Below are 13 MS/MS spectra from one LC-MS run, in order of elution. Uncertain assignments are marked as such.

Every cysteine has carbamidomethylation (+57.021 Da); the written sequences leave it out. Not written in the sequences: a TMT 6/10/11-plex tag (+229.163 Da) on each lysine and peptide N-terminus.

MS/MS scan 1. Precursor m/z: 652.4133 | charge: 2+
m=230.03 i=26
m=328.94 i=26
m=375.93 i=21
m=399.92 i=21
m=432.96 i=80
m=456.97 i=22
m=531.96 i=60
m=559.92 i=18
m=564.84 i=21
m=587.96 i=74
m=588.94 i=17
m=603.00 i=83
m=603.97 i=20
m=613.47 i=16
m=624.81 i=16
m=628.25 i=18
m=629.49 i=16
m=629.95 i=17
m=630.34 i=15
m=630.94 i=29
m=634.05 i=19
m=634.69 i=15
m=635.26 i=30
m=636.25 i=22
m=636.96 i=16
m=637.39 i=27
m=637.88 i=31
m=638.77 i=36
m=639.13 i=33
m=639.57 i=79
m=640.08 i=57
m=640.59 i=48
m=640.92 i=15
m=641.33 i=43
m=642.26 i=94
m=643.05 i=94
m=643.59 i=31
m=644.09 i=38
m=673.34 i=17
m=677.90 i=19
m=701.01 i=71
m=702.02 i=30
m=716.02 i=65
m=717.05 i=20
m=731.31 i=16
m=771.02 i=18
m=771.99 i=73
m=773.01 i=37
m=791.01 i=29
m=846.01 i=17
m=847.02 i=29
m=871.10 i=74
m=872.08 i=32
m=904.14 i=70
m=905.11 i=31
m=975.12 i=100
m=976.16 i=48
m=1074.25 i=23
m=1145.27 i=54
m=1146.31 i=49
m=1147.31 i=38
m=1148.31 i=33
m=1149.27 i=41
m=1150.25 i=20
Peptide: VAGMLAVGK
Conf.: 0.99
Competing matches: none found
Calculated monoisotopic mass: 1302.8099 Da
Error: +1.6 ppm
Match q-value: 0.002
Observed mass: 1302.812 Da
Fragment ions: 328.94 is b1; 375.93 is y1; 399.92 is b2; 432.96 is y2; 456.97 is b3; 531.96 is y3; 559.92 is a4; 587.96 is b4; 588.94 is b4 isotope; 603.00 is y4; 603.97 is y4 isotope; 643.05 is parent-H2O++; 701.01 is b5; 702.02 is b5 isotope; 716.02 is y5; 717.05 is y5 isotope; 771.99 is b6; 773.01 is b6 isotope; 871.10 is b7; 872.08 is b7 isotope; 904.14 is y7; 905.11 is y7 isotope; 975.12 is y8; 976.16 is y8 isotope

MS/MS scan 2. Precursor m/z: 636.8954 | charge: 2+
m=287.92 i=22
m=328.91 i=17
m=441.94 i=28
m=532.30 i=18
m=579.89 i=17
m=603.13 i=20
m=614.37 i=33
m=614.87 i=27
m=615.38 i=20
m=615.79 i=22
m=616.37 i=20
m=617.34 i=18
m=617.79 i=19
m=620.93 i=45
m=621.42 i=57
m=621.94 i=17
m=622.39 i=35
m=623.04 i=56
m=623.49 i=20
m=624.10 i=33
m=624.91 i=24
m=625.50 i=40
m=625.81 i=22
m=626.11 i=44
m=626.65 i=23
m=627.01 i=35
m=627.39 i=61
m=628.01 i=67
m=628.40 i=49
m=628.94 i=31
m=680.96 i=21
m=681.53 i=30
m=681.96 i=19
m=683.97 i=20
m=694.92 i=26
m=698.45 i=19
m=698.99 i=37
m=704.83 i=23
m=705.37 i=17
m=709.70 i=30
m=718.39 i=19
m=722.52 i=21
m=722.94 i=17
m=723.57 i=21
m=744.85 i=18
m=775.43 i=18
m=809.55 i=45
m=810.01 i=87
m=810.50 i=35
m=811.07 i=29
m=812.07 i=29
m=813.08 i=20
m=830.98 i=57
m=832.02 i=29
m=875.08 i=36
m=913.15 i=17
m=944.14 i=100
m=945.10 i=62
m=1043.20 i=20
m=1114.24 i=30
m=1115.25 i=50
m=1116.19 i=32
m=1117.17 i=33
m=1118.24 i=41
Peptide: VISGILTQGR
Conf.: 0.90
Competing matches: none found
Calculated monoisotopic mass: 1271.7764 Da
Error: -0.1 ppm
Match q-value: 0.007
Observed mass: 1271.776 Da
Fragment ions: 328.91 is b1; 441.94 is b2; 627.39 is parent-H2O++; 680.96 is b5-H2O; 698.99 is b5; 812.07 is b6; 830.98 is y8; 832.02 is y8 isotope; 913.15 is b7; 944.14 is y9; 945.10 is y9 isotope

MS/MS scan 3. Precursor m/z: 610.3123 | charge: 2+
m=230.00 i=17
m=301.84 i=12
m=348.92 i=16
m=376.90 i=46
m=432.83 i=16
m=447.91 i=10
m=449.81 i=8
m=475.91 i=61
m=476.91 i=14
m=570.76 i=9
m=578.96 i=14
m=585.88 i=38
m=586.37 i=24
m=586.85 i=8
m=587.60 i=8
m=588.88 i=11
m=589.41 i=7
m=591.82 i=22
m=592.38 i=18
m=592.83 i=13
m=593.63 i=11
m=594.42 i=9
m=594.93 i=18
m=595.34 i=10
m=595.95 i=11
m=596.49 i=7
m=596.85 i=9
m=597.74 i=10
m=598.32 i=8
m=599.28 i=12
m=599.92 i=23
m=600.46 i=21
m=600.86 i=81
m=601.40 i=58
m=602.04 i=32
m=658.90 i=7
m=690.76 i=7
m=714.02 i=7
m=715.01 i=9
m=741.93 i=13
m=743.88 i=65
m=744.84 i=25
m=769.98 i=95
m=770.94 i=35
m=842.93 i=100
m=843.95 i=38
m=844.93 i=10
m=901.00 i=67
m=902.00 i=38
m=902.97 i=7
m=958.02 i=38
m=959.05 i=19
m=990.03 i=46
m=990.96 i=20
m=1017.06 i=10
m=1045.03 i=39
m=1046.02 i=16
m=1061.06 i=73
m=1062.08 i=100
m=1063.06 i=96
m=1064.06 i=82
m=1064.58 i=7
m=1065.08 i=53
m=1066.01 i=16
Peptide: FVMYMGSR
Conf.: 0.95
Competing matches: none found
Calculated monoisotopic mass: 1218.6092 Da
Error: +0.7 ppm
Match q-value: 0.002
Observed mass: 1218.610 Da
Fragment ions: 301.84 is y3-NH3; 348.92 is a1; 376.90 is b1; 432.83 is y4-NH3; 447.91 is a2; 449.81 is y4; 475.91 is b2; 476.91 is b2 isotope; 578.96 is a3; 588.88 is b3-H2O; 594.93 is y5-H2O; 600.86 is parent-H2O++; 743.88 is y6; 744.84 is y6 isotope; 769.98 is b4; 770.94 is b4 isotope; 842.93 is y7; 843.95 is y7 isotope; 901.00 is b5; 902.00 is b5 isotope; 958.02 is b6; 959.05 is b6 isotope; 1045.03 is b7; 1046.02 is b7 isotope

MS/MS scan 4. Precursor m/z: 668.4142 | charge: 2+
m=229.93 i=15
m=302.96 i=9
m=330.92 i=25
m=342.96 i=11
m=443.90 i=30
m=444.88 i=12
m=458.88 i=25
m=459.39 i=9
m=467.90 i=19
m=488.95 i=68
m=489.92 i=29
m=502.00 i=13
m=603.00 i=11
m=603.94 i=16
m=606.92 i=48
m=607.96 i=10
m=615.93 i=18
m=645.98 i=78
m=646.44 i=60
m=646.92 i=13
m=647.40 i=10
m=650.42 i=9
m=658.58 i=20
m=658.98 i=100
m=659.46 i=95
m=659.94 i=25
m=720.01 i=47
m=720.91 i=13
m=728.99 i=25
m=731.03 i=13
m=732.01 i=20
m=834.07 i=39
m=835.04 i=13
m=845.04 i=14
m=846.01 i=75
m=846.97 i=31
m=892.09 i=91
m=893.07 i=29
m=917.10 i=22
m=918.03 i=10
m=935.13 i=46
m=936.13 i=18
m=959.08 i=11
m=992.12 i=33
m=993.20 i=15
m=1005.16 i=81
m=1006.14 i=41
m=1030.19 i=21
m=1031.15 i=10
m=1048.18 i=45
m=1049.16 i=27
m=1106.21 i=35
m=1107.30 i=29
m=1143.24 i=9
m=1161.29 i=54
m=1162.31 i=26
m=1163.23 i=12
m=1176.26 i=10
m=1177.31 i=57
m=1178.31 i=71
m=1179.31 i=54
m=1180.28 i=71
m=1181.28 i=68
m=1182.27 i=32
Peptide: TIYLNTLLR
Conf.: 0.99
Competing matches: none found
Calculated monoisotopic mass: 1334.8125 Da
Error: +1.0 ppm
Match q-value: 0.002
Observed mass: 1334.814 Da
Fragment ions: 302.96 is a1; 330.92 is b1; 443.90 is b2; 444.88 is b2 isotope; 502.00 is y4; 606.92 is b3; 607.96 is b3 isotope; 615.93 is y5; 658.98 is parent-H2O++; 720.01 is b4; 720.91 is b4 isotope; 728.99 is y6; 834.07 is b5; 835.04 is b5 isotope; 892.09 is y7; 893.07 is y7 isotope; 917.10 is b6-H2O; 918.03 is b6-H2O isotope; 935.13 is b6; 936.13 is b6 isotope; 1005.16 is y8; 1006.14 is y8 isotope; 1030.19 is b7-H2O; 1031.15 is b7-H2O isotope; 1048.18 is b7; 1049.16 is b7 isotope; 1143.24 is b8-H2O; 1161.29 is b8; 1162.31 is b8 isotope

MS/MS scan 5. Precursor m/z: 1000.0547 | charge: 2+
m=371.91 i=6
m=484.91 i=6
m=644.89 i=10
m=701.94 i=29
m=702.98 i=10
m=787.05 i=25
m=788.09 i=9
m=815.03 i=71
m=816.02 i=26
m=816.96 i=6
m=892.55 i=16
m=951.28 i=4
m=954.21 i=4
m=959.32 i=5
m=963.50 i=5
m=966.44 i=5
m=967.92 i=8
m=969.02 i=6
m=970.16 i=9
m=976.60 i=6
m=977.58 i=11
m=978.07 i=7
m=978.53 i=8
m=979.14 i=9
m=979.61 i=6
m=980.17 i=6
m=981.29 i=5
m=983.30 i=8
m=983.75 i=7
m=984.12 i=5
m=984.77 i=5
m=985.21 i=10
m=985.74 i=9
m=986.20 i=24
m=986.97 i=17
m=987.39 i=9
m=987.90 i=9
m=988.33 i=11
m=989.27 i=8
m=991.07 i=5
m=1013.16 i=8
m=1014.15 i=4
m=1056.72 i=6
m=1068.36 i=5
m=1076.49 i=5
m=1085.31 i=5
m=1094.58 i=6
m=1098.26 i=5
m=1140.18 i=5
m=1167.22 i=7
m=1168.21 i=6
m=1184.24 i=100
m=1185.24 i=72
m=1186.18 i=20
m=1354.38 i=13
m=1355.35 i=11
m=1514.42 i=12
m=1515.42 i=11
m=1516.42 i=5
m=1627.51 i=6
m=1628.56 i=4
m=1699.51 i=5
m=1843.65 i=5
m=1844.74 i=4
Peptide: AALCGIPTPSLASGLWR
Conf.: 0.90
Competing matches: none found
Calculated monoisotopic mass: 1998.0924 Da
Error: +1.2 ppm
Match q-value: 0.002
Observed mass: 1998.095 Da
Fragment ions: 371.91 is b2; 484.91 is b3; 644.89 is b4; 701.94 is b5; 702.98 is b5 isotope; 787.05 is a6; 815.03 is b6; 816.02 is b6 isotope; 985.21 is a8; 986.20 is y9; 1013.16 is b8; 1014.15 is b8 isotope; 1167.22 is y11-NH3; 1168.21 is y11-NH3 isotope; 1184.24 is y11; 1185.24 is y11 isotope; 1354.38 is y13; 1355.35 is y13 isotope; 1514.42 is y14; 1515.42 is y14 isotope; 1627.51 is y15; 1628.56 is y15 isotope

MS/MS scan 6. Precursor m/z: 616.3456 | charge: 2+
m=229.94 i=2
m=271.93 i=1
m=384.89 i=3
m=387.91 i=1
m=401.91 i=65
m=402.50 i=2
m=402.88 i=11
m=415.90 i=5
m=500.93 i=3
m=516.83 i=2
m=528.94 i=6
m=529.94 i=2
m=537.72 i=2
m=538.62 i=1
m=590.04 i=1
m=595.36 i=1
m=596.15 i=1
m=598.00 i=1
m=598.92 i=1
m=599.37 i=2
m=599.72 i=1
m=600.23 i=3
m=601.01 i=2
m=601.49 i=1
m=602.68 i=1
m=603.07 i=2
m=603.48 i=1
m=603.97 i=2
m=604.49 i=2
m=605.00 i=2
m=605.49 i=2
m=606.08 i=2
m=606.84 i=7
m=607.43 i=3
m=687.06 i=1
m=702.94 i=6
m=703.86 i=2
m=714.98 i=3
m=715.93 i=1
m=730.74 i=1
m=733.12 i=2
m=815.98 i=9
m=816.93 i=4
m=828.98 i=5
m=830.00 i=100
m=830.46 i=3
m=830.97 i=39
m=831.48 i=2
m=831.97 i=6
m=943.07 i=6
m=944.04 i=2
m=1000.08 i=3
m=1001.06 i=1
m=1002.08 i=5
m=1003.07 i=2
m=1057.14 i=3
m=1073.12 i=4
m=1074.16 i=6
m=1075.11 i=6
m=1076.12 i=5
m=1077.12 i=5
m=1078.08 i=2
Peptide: WLWDIGGR
Conf.: 0.90
Competing matches: none found
Calculated monoisotopic mass: 1230.6712 Da
Error: +4.4 ppm
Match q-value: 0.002
Observed mass: 1230.677 Da
Fragment ions: 384.89 is y4-NH3; 401.91 is y4; 415.90 is b1; 500.93 is a2; 528.94 is b2; 529.94 is b2 isotope; 702.94 is y6; 703.86 is y6 isotope; 714.98 is b3; 715.93 is b3 isotope; 815.98 is y7; 816.93 is y7 isotope; 830.00 is b4; 943.07 is b5; 944.04 is b5 isotope; 1000.08 is b6; 1001.06 is b6 isotope; 1057.14 is b7

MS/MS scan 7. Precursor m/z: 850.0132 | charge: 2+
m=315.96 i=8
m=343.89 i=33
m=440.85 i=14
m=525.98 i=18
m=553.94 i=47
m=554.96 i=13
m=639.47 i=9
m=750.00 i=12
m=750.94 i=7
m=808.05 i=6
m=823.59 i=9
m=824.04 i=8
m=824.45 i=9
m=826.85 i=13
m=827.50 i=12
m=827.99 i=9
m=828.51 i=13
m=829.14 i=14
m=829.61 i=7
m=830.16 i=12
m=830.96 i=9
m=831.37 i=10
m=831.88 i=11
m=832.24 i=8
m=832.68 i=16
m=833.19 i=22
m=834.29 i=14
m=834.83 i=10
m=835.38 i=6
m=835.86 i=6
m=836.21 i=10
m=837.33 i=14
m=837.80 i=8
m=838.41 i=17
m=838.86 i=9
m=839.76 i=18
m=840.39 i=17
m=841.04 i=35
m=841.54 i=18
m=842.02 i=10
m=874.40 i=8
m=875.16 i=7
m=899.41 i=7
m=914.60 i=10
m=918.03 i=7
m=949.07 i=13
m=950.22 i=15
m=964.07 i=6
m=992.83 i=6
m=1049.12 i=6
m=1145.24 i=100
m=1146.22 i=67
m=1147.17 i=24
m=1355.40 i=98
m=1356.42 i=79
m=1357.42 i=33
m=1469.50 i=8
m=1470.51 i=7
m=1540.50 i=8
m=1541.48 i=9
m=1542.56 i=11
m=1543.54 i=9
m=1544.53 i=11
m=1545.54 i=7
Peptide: NPLPVTLTNVVFR
Conf.: 0.65
Competing matches: something else (prob. 0.35)
Observed mass: 1698.012 Da
Fragment ions: 315.96 is a1; 343.89 is b1; 440.85 is b2; 525.98 is a3; 553.94 is b3; 554.96 is b3 isotope; 750.00 is b5; 750.94 is b5 isotope; 833.19 is b6-H2O; 834.29 is b6-H2O isotope; 841.04 is parent-H2O++; 949.07 is y8; 1145.24 is y10; 1146.22 is y10 isotope; 1355.40 is y12; 1356.42 is y12 isotope

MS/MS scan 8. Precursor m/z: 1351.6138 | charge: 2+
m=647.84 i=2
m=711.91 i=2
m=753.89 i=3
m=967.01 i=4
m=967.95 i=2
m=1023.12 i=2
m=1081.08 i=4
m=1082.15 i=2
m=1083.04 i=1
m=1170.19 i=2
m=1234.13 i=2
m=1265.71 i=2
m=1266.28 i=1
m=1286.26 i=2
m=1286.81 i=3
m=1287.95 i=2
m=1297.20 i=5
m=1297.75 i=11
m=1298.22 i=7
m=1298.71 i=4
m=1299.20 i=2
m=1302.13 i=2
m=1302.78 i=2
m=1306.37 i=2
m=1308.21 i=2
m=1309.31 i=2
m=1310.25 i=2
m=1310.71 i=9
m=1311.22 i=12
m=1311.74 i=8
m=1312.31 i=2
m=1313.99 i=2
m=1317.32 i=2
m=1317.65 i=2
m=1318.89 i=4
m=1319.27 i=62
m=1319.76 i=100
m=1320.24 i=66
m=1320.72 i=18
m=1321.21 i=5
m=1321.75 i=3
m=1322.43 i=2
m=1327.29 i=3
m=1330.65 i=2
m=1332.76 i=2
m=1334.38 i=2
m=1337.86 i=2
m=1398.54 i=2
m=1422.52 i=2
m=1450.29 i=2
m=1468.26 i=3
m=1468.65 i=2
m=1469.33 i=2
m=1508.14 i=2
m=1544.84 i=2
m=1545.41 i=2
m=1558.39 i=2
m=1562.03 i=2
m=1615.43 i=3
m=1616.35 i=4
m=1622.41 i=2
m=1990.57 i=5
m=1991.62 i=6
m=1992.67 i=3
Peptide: FSTM(ox)PFMFCNINNVCNFASR
Conf.: 0.80
Competing matches: FSTMPFM(ox)FCNINNVCNFASR (prob. 0.10)
Too few site-determining ions to place the modification firmly.
Observed mass: 2701.213 Da
Fragment ions (first sequence): 711.91 is b4; 753.89 is y6; 967.01 is y8; 967.95 is y8 isotope; 1081.08 is y9; 1082.15 is y9 isotope; 1468.26 is y12; 1615.43 is y13; 1616.35 is y13 isotope; 1990.57 is y16; 1991.62 is y16 isotope

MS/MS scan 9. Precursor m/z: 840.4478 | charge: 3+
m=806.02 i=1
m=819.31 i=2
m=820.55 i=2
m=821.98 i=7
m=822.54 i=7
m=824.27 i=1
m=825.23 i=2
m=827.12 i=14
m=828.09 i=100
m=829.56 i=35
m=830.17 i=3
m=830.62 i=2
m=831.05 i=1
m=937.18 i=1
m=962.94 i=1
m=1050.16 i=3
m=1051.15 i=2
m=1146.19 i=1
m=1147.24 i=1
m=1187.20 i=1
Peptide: LSFQELQAWHGLQTFSLER
Conf.: 0.60
Competing matches: something else (prob. 0.40)
Observed mass: 2518.322 Da
Fragment ions: 820.55 is b12++; 1050.16 is y9; 1051.15 is y9 isotope

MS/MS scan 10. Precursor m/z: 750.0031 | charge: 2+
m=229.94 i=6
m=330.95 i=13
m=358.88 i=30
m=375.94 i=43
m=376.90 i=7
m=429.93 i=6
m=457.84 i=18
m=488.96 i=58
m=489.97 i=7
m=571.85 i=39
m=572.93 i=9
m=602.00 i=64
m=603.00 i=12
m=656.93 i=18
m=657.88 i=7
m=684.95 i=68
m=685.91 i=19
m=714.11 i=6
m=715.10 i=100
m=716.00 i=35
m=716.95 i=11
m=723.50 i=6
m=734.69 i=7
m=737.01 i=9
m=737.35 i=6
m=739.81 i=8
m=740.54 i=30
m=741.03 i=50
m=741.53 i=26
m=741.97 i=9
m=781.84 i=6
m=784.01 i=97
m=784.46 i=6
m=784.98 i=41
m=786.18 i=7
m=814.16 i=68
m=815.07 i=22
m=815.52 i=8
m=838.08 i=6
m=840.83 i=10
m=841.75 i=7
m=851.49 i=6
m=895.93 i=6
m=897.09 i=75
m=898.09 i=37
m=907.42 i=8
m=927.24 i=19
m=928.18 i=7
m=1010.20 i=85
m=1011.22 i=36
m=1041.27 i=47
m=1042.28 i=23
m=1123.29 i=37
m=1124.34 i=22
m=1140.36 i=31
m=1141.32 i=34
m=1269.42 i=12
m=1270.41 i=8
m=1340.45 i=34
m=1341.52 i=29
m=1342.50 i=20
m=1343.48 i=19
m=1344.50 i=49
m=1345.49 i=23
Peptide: EVNLVLLLK
Conf.: 0.99
Competing matches: none found
Calculated monoisotopic mass: 1497.9900 Da
Error: +1.1 ppm
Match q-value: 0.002
Observed mass: 1497.992 Da
Fragment ions: 330.95 is a1; 358.88 is b1; 375.94 is y1; 376.90 is y1 isotope; 429.93 is a2; 457.84 is b2; 488.96 is y2; 489.97 is y2 isotope; 571.85 is b3; 572.93 is b3 isotope; 602.00 is y3; 603.00 is y3 isotope; 684.95 is b4; 685.91 is b4 isotope; 715.10 is y4; 716.00 is y4 isotope; 740.54 is parent-H2O++; 784.01 is b5; 814.16 is y5; 815.07 is y5 isotope; 897.09 is b6; 898.09 is b6 isotope; 927.24 is y6; 928.18 is y6 isotope; 1010.20 is b7; 1011.22 is b7 isotope; 1041.27 is y7; 1042.28 is y7 isotope; 1123.29 is b8; 1124.34 is b8 isotope; 1140.36 is y8

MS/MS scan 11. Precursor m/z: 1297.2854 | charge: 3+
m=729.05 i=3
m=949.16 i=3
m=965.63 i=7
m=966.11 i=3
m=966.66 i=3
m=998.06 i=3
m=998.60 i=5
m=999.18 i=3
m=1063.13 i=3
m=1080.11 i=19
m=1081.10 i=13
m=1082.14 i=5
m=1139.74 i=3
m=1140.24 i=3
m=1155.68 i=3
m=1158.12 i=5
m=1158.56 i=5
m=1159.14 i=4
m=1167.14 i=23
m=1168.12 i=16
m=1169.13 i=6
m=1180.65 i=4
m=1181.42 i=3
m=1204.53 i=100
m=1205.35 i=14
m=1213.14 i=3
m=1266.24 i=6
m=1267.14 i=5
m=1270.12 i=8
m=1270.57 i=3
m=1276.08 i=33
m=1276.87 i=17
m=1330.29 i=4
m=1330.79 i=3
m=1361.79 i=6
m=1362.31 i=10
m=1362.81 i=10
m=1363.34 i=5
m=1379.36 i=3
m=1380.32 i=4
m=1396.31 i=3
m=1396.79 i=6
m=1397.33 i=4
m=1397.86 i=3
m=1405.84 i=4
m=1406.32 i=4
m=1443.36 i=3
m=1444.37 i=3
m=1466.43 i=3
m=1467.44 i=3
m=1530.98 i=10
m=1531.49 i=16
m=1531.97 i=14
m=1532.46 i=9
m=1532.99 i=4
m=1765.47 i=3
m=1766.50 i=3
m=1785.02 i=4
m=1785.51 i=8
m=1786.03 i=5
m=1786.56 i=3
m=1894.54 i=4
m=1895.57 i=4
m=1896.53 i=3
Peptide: SLWIGYSFLM(ox)HTAAGDEGGGQSLVSPGSCLEDFR
Conf.: 0.85
Competing matches: something else (prob. 0.15)
Calculated monoisotopic mass: 3888.8290 Da
Error: +1.4 ppm
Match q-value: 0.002
Observed mass: 3888.834 Da
Fragment ions: 729.05 is b4; 949.16 is b6; 966.11 is y8-NH3; 1080.11 is y9; 1081.10 is y9 isotope; 1167.14 is y10; 1168.12 is y10 isotope; 1266.24 is y11; 1267.14 is y11 isotope; 1362.31 is b24++ or y12-NH3; 1379.36 is y12; 1443.36 is b10; 1444.37 is b10 isotope; 1466.43 is y13; 1467.44 is y13 isotope; 1765.47 is y17; 1766.50 is y17 isotope; 1894.54 is y18; 1895.57 is y18 isotope

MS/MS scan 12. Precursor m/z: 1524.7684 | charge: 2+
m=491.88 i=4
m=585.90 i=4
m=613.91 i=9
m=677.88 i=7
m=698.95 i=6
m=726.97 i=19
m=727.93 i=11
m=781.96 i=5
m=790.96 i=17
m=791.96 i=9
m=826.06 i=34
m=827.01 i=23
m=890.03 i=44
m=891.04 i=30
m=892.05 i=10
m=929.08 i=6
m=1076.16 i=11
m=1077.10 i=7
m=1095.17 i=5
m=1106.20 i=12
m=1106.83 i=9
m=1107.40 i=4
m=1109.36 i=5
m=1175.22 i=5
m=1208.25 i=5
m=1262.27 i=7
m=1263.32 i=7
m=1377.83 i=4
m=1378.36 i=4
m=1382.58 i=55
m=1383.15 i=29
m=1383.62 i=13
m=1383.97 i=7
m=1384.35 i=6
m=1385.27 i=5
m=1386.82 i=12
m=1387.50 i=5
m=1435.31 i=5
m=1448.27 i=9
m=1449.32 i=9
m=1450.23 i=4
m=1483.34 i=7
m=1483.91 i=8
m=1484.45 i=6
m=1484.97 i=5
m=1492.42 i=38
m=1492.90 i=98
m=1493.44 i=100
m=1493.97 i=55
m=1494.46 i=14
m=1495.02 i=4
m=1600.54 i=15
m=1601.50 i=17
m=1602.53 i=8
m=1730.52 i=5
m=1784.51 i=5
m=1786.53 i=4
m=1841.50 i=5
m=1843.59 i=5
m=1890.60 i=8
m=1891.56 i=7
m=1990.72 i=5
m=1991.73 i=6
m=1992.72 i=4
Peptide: M(ox)DWLVPATCEPIQSVFFFSGDK
Conf.: 0.90
Competing matches: none found
Calculated monoisotopic mass: 3047.5178 Da
Error: +1.4 ppm
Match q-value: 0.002
Observed mass: 3047.522 Da
Fragment ions: 491.88 is b2; 677.88 is b3; 781.96 is y5; 790.96 is b4; 791.96 is b4 isotope; 890.03 is b5; 891.04 is b5 isotope; 929.08 is y6; 1076.16 is y7; 1077.10 is y7 isotope; 1175.22 is y8; 1262.27 is y9; 1448.27 is b10; 1449.32 is b10 isotope; 1600.54 is y12; 1601.50 is y12 isotope; 1786.53 is b13; 1990.72 is y15; 1991.73 is y15 isotope

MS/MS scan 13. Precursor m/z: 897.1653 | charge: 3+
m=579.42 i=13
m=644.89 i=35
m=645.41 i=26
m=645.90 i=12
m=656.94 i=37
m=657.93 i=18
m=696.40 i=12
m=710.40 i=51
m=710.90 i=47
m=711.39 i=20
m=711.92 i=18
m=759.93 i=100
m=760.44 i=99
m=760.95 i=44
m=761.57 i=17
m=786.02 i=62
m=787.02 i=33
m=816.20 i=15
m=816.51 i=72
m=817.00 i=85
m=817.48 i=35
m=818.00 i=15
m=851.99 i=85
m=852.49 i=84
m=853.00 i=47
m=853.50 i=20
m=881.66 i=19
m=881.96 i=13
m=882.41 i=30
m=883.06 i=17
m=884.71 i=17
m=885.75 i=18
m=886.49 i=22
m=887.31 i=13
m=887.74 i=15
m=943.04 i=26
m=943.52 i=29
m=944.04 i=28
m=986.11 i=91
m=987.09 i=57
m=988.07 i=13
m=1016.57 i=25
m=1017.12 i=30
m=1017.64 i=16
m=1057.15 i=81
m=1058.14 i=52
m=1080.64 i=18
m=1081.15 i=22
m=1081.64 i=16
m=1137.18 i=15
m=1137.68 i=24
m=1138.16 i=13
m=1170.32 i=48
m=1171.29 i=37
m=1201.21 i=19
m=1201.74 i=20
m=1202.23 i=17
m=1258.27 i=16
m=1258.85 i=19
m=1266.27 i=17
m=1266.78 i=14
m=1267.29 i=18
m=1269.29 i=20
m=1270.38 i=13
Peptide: NTVSREELMMVLASLEQLQIR
Conf.: 0.90
Competing matches: none found
Calculated monoisotopic mass: 2688.4505 Da
Error: +8.7 ppm
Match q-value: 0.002
Observed mass: 2688.474 Da
Fragment ions: 579.42 is b8++; 644.89 is b9++; 656.94 is y5; 657.93 is y5 isotope; 710.40 is b10++; 759.93 is b11++; 786.02 is y6; 817.00 is b12++; 851.99 is b13++; 986.11 is y8; 987.09 is y8 isotope; 1016.57 is b16++; 1057.15 is y9; 1058.14 is y9 isotope; 1080.64 is b17++; 1137.18 is b18++; 1170.32 is y10; 1171.29 is y10 isotope; 1201.21 is b19++; 1269.29 is y11; 1270.38 is y11 isotope

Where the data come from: The biological material was derived from Homo sapiens. Sample conditions: material: lens capsule; fraction: 35% acetonitrile elution step. The protease here was trypsin. For these measurements the instrument was Orbitrap Fusion and fragmentation was done by CID. Fragment tolerance: 0.5 m/z.